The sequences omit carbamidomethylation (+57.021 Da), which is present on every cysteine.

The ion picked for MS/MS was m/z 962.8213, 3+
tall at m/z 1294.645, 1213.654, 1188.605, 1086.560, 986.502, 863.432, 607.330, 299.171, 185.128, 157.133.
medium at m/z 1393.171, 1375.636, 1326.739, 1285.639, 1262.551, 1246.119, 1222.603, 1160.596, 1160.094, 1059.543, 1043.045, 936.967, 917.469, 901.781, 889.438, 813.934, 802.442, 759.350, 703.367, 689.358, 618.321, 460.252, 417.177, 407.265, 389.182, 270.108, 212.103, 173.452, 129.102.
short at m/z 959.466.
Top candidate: LANPDGFSIVMDHYIPAKDIASANQAK - 99%
Formula: C128H200N34O40S
Precursor error: +1.3 ppm
Share of listed intensity explained: 81%
Neutral mass: 2885.442 Da
Stretches of unproven order: L1-A2, M11-D12, H13-Y14, P16-K18, S22-A23, N24-K27
Marked peaks: 460.252 is y4+, 618.321 is y6+, 689.358 is y7+, 802.442 is y8+, 917.469 is y9+, 1213.654 is y12+, 607.330 is y12++, 1326.739 is y13+, 813.934 is y15++, 936.967 is y17++, 986.502 is y18++, 1043.045 is y19++, 1086.560 is y20++, 1160.094 is y21++, 1188.605 is y22++, 1246.119 is y23++, 1294.645 is y24++, 863.432 is y24+++, 185.128 is b2+, 299.171 is b3+, 129.102 is y1-H2O+, 1285.639 is y24-H2O++, 157.133 is a2+, 212.103 is internal NP, 270.108 is internal PDG, 417.177 is internal PDGF, 1160.596 is y21++ isotope

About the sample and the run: The study's record names Sulfurospirillum multivorans and Sulfurospirillum cavolei NBRC 109482. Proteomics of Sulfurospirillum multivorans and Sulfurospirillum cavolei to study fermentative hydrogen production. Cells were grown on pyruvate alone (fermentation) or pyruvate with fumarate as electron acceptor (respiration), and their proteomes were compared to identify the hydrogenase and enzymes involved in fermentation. Sample conditions: material: cells; extract: crude extract, short SDS gel cleanup. For digestion, trypsin was used. Measured on Orbitrap Fusion (HCD).